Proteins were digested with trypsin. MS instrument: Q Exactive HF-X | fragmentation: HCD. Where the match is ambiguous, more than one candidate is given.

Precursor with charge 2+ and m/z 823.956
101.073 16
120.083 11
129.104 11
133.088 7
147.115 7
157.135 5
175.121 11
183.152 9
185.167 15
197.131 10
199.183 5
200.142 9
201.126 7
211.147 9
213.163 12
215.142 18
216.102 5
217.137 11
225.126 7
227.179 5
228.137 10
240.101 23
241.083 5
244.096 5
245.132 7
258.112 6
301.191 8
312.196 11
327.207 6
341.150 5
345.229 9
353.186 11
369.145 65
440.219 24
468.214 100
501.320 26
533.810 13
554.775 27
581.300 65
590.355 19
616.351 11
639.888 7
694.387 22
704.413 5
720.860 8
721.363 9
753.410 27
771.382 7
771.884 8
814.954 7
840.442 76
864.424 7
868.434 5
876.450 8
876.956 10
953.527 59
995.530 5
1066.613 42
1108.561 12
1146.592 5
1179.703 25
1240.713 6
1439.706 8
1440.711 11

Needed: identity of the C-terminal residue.
Arginine, written R.

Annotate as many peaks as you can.
175.121 y1 +R, 345.229 y3 +GL, 501.320 y5 +GV, 616.351 y6 +D, 753.410 y7 +H, 840.442 y8 +S, 953.527 y9 +L, 1066.613 y10 +L, 533.810 y10++, 1179.703 y11 +L, 590.355 y11++, 639.888 y12++ +V, 704.413 y13++ +E, 240.101 b2 +[Gln->pyro-Glu]-QQ, 369.145 b3 +E, 468.214 b4 +V, 581.300 b5 +L, 694.387 b6 +L, 1146.592 b10, 341.150 a3, 440.219 a4, 814.954 p-H2O++, 185.167 internal-VL-CO, 199.183 internal-LL-CO, 201.126 internal-LS, 213.163 internal-VL, 227.179 internal-LL, 258.112 internal-QE, 327.207 internal-GVGL, 101.073 imm Q

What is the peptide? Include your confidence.
[Gln->pyro-Glu]-QQEVLLLSHDGVGLR - secure

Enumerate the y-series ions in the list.
y1, y3, y5, y6, y7, y8, y9, y10, y11, y12 and y13.

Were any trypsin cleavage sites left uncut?
Zero.